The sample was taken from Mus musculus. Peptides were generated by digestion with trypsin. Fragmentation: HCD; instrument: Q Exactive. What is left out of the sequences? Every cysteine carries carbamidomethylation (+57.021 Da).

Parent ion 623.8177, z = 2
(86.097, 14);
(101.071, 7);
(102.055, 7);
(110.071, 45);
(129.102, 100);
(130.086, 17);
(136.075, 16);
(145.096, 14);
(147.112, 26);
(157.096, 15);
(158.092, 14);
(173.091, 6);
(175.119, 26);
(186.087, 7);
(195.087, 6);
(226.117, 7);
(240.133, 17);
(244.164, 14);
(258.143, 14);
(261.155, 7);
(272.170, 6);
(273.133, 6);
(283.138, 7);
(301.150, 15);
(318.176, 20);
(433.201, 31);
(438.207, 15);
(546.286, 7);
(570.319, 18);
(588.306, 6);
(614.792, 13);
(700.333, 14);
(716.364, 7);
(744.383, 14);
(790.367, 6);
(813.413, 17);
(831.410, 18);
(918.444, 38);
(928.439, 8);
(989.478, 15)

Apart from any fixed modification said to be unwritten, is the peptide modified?
The answer is no.

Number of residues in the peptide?
It has 14 residues.

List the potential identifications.
GVTASSSSPASAPK
Match probability: 99%

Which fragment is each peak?
129.10 (a2) | 130.09 (y1-NH3) | 145.10 (int(TA-CO)) | 147.11 (y1) | 157.10 (b2) | 173.09 (int(TA)) | 240.13 (b3-H2O) | 244.16 (y2) | 258.14 (b3) | 570.32 (y6) | 744.38 (y8) | 813.41 (y9-H2O) | 831.41 (y9) | 918.44 (y10) | 989.48 (y11)

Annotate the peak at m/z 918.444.
Peak m/z 918.444 -> y10: the last 10 residues (SSSSPASAPK), charge 1+.